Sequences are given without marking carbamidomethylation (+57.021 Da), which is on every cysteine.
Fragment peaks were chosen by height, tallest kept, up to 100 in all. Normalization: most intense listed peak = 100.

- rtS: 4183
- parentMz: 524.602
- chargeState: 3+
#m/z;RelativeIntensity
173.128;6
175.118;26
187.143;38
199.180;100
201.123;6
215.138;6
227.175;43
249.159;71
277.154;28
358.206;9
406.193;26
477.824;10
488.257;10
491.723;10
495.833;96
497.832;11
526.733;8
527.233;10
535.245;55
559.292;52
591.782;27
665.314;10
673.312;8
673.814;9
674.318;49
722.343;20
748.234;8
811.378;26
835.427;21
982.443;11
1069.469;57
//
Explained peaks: y(1) +R 175.118 | y(4) +NAQ 488.257 | y(5) +A 559.292 | y(6) +D 674.318 | y(7) +H 811.378 | y(7)^2+ 406.193 | y(9) +GN 982.443 | y(9)^2+ 491.723 | y(10) +S 1069.469 | y(10)^2+ 535.245 | y(11)^2+ +I 591.782 | y(12)^2+ +Y 673.312 | b(2) +IL 227.175 | y(10)-17^2+ 526.733 | a(2) 199.180 | IS-28 internal 173.128 | IS internal 201.123 | LY-28 internal 249.159 | LY internal 277.154 | y(10)-17^2+ 13C 527.233 | y(12)^2+ 13C 673.814
Suggested sequence: ILYISGNHDANAQR (high, 99%)
Modified residues: none
Molecular formula: C67H106N22O22
Theoretical neutral mass: 1570.7852 Da
Explained intensity: 73%
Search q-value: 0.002
Measured neutral mass: 1570.784 Da
Cleavage: one end was not made by the enzyme
Residues whose order the peaks leave open: G6-N7, N11-Q13

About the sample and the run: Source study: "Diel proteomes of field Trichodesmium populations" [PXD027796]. Recorded for this sample: organism: Trichodesmium; material: colonies of mixed morphology; setting: open ocean surface, subtropical Atlantic; extract: SDS protein extract, tryptic digest. Digestion enzyme: trypsin. The peptides were measured on Q Exactive HF.